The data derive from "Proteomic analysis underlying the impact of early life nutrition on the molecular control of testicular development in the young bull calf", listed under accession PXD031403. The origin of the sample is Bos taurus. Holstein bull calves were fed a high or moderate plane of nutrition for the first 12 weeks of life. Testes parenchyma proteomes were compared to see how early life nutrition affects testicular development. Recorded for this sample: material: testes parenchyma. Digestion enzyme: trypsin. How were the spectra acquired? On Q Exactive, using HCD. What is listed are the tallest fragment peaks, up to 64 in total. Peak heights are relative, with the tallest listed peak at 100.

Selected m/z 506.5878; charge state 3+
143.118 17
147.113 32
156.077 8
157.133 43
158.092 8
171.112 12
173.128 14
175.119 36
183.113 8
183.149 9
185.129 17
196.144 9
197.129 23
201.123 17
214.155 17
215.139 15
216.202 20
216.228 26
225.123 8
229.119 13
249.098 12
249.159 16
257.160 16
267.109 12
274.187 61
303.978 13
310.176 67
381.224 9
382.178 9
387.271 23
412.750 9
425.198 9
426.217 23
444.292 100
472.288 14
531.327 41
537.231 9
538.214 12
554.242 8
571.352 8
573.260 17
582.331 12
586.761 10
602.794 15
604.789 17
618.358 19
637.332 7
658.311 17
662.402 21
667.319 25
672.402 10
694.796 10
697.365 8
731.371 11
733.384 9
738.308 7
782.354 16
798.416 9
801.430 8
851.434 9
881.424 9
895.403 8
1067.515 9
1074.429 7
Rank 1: ALEHK(cm)VDLEDYK (75%)
Observed mass: 1516.742 Da
Peak assignments: [(147.113, "y1"), (157.133, "a2"), (185.129, "b2"), (310.176, "y2"), (425.198, "y3"), (426.217, "b7++"), (554.242, "y4"), (602.794, "y9++"), (604.789, "b10++"), (637.332, "b5"), (658.311, "y10-H2O++"), (667.319, "y5"), (782.354, "y6"), (851.434, "b7"), (881.424, "y7"), (1067.515, "y8")]